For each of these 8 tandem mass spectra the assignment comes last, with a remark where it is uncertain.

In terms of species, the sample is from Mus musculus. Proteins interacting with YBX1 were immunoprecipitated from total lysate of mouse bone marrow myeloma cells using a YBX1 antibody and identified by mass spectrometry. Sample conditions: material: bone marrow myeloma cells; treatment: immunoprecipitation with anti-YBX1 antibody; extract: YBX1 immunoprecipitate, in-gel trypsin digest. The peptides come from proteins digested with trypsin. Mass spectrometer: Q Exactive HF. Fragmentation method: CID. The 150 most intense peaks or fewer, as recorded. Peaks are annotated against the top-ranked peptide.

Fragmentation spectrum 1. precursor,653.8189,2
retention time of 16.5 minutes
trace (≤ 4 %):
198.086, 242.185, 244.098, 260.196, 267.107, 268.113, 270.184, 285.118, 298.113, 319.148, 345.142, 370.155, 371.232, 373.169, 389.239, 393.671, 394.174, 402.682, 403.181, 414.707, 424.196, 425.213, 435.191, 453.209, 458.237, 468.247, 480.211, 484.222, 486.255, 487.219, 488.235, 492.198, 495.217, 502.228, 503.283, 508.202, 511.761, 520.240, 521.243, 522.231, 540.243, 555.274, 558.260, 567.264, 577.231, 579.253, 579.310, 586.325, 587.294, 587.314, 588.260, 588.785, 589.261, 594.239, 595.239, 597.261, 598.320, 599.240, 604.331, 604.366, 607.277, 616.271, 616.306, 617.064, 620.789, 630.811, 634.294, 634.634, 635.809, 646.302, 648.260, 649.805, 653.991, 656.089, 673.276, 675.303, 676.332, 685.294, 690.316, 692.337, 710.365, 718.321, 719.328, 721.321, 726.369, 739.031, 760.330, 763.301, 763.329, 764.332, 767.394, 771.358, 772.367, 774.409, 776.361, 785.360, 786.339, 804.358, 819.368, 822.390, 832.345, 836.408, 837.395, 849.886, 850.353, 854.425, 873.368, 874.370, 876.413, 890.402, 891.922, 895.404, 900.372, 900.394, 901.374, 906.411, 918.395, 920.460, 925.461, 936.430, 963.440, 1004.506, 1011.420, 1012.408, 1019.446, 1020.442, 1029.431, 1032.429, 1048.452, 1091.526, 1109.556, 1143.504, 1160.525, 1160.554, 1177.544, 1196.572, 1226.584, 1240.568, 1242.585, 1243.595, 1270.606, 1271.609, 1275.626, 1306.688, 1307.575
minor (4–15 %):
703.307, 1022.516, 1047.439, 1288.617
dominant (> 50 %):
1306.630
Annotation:
mz,ion
198.09,b2
242.19,y2-H2O
260.20,y2
267.11,b3-H2O
285.12,b3
345.14,int TNE
371.23,y3-H2O
389.24,y3
425.21,a5
453.21,b5
486.26,y4-NH3
503.28,y4
508.20,int YTNE
511.76,y9 2+
520.24,int PASYT
522.23,b6-H2O
540.24,b6
555.27,y10 2+
586.33,y5-H2O
604.33,y5
685.29,b7-H2O
703.31,b7
767.39,y6
776.36,a8
786.34,b8-H2O
804.36,b8
836.41,y7-H2O
837.40,y7-NH3
854.43,y7
890.40,a9
900.39,b9-H2O
918.40,b9
925.46,y8
1004.51,y9-H2O
1019.45,a10
1020.44,a10 13C
1022.52,y9
1029.43,b10-H2O
1047.44,b10
1091.53,y10-H2O
1109.56,y10
1143.50,b11-NH3
1160.53,b11
1160.55,y11-H2O
1306.63,precursor
Proposed peptide: QS(-h2o)SPASYTNELK
Certainty: 80%
Alternative assignments: QSS(-h2o)PASYTNELK, probability 5%
The fragments leave the site open.

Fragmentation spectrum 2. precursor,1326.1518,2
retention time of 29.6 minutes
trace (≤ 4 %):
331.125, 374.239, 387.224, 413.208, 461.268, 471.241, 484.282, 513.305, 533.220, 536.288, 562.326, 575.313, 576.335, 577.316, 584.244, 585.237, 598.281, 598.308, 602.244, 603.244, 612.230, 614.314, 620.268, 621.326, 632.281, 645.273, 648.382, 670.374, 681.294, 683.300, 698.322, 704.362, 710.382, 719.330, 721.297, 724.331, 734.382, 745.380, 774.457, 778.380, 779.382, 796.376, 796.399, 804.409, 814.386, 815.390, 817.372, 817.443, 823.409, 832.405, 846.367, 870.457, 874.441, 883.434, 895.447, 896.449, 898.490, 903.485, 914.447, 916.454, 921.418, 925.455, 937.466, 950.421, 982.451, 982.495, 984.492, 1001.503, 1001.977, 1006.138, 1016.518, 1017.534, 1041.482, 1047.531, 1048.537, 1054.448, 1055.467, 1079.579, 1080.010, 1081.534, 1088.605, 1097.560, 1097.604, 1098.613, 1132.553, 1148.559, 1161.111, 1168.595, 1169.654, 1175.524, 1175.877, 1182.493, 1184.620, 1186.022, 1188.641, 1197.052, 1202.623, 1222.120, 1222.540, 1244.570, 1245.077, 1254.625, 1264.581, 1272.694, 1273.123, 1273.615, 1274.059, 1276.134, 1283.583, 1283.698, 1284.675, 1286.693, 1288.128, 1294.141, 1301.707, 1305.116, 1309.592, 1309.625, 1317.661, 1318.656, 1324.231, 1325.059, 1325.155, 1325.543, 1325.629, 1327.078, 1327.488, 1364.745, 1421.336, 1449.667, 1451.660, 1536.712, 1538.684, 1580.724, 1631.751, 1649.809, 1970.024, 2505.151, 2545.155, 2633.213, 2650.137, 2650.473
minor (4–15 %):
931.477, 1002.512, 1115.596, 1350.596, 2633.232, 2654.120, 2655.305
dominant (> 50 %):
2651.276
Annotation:
mz,ion
331.13,int ENS
374.24,y3
461.27,y4
562.33,y5
632.28,b6
719.33,b7
814.39,b8-H2O
815.39,b8-H2O 13C
823.41,y7
832.41,b8
903.49,a9
914.45,b9-NH3
921.42,y8-NH3
931.48,b9
984.49,b10-H2O
1001.50,y19-H2O 2+
1001.98,y19-NH3 2+
1002.51,b10
1097.60,b11-H2O
1098.61,b11-H2O 13C
1115.60,b11
1182.49,y10
1184.62,b12-H2O
1202.62,b12
1283.70,b13-H2O
1284.68,b13-NH3
1301.71,b13
1317.66,precursor-NH3 2+
1350.60,y12
1449.67,y13
1536.71,y14
1631.75,y15-H2O
1649.81,y15
2505.15,b24
2651.28,precursor
Proposed peptide: VSTTENSLVALSVPAEDDTC(cam)TSQVK
Certainty: 40%

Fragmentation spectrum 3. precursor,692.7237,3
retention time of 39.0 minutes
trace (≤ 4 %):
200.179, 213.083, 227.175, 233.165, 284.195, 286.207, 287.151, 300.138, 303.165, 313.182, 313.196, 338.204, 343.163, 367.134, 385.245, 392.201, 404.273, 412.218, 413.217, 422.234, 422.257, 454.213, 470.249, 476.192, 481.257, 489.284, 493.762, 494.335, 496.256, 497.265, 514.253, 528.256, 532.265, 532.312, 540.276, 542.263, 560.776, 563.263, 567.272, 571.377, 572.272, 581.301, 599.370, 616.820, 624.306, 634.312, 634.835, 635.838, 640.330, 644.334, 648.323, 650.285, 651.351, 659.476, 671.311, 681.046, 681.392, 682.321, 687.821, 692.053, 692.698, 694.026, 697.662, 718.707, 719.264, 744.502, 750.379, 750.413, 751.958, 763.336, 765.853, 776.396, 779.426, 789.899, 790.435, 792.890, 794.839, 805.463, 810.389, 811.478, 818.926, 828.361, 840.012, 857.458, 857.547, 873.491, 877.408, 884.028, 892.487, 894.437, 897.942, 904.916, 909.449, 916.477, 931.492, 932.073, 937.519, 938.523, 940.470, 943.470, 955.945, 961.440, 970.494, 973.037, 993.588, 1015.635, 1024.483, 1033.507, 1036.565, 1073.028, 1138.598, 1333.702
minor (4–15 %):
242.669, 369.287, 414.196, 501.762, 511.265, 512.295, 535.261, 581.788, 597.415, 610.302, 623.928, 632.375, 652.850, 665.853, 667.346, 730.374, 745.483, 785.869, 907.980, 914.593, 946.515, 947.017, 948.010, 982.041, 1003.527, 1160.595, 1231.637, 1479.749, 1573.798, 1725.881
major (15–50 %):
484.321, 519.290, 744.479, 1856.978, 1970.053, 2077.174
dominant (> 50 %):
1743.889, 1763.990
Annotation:
mz,ion
242.67,y4 2+
313.18,b3
367.13,int GDH(cam)
484.32,y4
581.79,b11 2+
597.42,y5
610.30,b12 2+
650.29,int PGDH(cam)VS
744.48,y6
745.48,y6 13C
805.46,y14 2+
857.55,y7
873.49,y16-H2O 2+
914.59,y8
937.52,y17-H2O 2+
946.52,y17 2+
947.02,y17 2+ 13C
973.04,y18-H2O 2+
982.04,y18 2+
1015.64,y9
1479.75,b14
1763.99,y16
Proposed peptide: IAQPGDH(cam)VSVTGIFLPVLR
Certainty: 50%
Alternative assignments: IAQPGD(cam)HVSVTGIFLPVLR, probability 10%
The fragments leave the site open.

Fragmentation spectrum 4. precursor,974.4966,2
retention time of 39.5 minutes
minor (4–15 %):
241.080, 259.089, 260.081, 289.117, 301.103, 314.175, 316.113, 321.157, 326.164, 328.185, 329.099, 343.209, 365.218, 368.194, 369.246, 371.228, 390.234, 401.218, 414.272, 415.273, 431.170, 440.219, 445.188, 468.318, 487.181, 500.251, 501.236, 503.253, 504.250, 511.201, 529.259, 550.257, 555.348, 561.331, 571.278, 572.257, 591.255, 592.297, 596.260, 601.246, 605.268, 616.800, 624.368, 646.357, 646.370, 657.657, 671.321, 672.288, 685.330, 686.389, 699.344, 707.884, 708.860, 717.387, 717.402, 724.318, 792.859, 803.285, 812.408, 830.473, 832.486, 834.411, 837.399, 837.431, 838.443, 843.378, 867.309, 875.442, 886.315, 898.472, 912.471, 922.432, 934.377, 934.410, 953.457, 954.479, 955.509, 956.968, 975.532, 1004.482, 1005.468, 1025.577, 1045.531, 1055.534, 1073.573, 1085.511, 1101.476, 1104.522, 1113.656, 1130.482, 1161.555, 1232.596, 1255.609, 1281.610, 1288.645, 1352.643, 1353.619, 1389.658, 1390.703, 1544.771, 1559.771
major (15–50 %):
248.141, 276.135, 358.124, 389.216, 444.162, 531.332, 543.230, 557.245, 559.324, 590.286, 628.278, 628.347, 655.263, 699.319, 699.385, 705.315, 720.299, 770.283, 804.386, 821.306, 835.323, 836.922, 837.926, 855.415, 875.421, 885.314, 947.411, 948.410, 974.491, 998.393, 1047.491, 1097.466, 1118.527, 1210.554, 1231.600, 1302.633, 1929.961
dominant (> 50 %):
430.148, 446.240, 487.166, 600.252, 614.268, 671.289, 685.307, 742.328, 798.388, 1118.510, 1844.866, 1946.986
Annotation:
mz,ion
248.14,a2
276.14,b2
371.23,int LGIS
389.22,b3
446.24,b4
503.25,y5
531.33,a5
559.32,b5
590.29,y6
628.35,b6-H2O
646.36,b6
699.39,b7-H2O
705.32,y7
717.39,b7
804.39,y8
830.47,b8
836.92,y17 2+
837.43,y17 2+ 13C
837.93,y17 2+ 13C2
875.42,y9
974.49,precursor 2+
1004.48,y10
1055.53,b10-H2O
1073.57,b10
1101.48,y11-NH3
1118.51,y11
1231.60,y12
1232.60,y12 13C
1302.63,y13
1389.66,y14
1559.77,y16
Proposed peptide: (cam)-FALGISAINEAVDSGDVGR
Certainty: 65%

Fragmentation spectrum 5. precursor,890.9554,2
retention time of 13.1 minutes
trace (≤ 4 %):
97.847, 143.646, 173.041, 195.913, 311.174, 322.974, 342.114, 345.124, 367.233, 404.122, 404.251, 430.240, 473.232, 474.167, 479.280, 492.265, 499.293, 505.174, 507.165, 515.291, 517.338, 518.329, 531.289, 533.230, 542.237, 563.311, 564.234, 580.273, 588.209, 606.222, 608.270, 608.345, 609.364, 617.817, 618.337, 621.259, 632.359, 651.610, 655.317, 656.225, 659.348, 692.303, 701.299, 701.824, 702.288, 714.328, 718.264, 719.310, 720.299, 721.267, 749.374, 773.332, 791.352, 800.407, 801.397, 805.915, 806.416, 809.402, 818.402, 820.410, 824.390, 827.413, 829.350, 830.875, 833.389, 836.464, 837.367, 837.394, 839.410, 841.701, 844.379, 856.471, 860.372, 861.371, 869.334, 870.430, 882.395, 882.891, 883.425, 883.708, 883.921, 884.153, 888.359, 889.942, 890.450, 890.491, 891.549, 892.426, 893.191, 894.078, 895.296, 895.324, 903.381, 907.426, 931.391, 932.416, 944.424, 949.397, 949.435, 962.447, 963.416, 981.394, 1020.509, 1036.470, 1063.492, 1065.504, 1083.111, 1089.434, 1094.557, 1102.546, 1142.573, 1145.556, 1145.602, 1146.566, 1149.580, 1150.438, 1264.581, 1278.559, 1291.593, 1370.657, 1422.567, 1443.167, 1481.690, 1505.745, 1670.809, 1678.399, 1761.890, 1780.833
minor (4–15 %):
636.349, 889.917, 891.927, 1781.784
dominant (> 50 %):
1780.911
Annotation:
mz,ion
404.25,y3
499.29,b4
517.34,y4
618.34,b5-H2O
632.36,y5
636.35,b5
749.37,y13 2+
805.92,y14 2+
806.42,y14 2+ 13C
809.40,b14-NH3 2+
1020.51,b9
1145.56,y10
1264.58,b11
1505.75,b13
1780.91,precursor
Proposed peptide: (cam)-LIQSHPESAEDLKEK
Certainty: 25%
Alternative assignments: LIQSH(cam)PESAEDLKEK, probability 10%
The fragments leave the site open.

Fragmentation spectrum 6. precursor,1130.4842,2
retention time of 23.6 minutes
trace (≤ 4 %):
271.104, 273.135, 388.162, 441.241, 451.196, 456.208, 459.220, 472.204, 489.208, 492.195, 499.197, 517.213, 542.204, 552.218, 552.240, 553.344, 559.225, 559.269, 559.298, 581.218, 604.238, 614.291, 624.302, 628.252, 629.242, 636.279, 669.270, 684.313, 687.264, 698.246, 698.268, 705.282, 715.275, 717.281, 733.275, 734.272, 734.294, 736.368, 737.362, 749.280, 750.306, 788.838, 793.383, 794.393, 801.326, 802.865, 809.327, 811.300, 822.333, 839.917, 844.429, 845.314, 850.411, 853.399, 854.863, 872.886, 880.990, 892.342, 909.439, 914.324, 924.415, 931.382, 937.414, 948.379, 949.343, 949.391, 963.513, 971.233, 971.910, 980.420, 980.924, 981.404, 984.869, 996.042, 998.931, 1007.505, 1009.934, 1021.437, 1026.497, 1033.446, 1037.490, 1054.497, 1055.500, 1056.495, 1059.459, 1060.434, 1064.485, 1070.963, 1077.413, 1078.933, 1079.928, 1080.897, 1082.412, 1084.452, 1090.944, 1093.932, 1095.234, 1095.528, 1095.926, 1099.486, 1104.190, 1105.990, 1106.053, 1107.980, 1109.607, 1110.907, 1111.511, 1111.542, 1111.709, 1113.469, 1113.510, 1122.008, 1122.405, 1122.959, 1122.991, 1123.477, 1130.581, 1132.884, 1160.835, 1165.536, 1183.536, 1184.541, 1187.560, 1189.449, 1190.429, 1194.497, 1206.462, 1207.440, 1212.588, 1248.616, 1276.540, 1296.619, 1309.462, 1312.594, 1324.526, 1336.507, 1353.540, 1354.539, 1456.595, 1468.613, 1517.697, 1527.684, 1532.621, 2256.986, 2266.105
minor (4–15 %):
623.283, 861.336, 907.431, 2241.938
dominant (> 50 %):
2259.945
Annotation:
mz,ion
273.14,a2
388.16,b3
451.20,y3
499.20,b4-H2O
552.24,y4
604.24,b5
623.28,y5
705.28,a6
715.28,b6-H2O
733.28,b6
736.37,y6
793.38,y7
794.39,y7 13C
850.41,y8
861.34,b7
907.43,y9
948.38,b8
949.39,b8 13C
971.91,y18-NH3 2+
980.42,y18 2+
980.92,y18 2+ 13C
1054.50,y10
1055.50,y10 13C
1077.41,b9
1165.54,y11-H2O
1183.54,y11
1184.54,y11 13C
1206.46,b10
1312.59,y12
1336.51,b11-NH3
1353.54,b11
1527.68,y14
2259.95,precursor
Proposed peptide: (cam)-GWSESEQSEEFGGGIATM(ox)ER
Certainty: 70%

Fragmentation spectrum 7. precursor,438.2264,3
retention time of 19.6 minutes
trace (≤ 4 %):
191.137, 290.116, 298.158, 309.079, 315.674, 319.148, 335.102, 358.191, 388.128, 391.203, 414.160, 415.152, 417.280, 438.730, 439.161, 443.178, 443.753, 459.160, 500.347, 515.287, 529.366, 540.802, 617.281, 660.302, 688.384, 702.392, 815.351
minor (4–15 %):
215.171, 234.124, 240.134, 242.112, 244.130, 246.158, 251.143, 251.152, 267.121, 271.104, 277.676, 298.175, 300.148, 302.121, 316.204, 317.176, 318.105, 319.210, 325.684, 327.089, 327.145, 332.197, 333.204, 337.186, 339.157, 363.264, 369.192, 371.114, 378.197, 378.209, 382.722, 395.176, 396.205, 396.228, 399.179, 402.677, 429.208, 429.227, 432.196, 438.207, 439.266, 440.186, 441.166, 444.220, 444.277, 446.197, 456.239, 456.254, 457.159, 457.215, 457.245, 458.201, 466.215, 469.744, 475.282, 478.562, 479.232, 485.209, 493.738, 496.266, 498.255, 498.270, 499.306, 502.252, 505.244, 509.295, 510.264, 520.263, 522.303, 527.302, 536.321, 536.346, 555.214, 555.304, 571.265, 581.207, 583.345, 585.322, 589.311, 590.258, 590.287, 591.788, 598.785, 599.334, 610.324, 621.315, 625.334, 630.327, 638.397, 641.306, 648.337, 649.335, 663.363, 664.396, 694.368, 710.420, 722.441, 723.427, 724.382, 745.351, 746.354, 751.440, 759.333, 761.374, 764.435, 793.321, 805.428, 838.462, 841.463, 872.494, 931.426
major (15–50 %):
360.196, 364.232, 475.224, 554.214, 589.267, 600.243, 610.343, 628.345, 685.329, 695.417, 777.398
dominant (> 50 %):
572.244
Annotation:
mz,ion
246.16,y2
251.15,b2
360.20,y3
364.23,b3
457.22,y4-H2O
458.20,y4-NH3
466.22,y8-H2O 2+
475.22,y4
499.31,a4
509.30,b4-H2O
527.30,b4
572.24,y5
591.79,y10-NH3 2+
610.34,b5-H2O
628.35,b5
685.33,y6
723.43,b6-H2O
838.46,b7
931.43,y8-H2O
Proposed peptide: IHLYTLN(-nh3)DNAR
Certainty: 70%

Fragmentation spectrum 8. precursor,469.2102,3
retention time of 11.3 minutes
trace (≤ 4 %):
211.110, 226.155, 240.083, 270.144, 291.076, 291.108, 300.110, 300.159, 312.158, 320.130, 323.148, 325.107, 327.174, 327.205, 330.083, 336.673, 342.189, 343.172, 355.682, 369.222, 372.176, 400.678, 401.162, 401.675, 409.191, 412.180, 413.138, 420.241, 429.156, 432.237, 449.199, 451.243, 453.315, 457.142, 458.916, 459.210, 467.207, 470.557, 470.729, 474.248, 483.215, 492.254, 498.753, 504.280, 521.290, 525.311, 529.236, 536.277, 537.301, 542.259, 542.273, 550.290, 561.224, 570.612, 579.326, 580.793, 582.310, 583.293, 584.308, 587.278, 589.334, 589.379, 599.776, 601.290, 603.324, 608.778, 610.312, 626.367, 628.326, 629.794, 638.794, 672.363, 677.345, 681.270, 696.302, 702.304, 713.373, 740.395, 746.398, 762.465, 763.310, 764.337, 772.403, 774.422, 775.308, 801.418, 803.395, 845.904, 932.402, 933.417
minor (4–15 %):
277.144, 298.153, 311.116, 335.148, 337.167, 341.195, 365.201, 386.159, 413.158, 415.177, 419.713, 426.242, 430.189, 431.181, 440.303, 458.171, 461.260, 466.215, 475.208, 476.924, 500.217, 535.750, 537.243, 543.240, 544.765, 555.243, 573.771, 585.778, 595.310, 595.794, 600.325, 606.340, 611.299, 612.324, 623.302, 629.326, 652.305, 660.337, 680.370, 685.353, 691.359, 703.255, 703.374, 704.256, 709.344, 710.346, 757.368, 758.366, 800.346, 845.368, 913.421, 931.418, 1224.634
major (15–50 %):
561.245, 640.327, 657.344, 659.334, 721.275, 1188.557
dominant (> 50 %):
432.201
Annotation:
mz,ion
291.11,a2
335.15,y2
343.17,b5 2+
415.18,y3-NH3
432.20,y3
466.22,y7 2+
475.21,b3
500.22,int PIC(cam)E
535.75,y8-NH3 2+
543.24,y4-H2O
555.24,b4-NH3
561.25,y4
585.78,y9-H2O 2+
685.35,b5
703.26,y5-H2O
704.26,y5-H2O 13C
721.28,y5
845.37,b6
931.42,y7
1188.56,y9
Proposed peptide: (cam)-C(cam)TRPIC(cam)EPC(cam)R
Certainty: 55%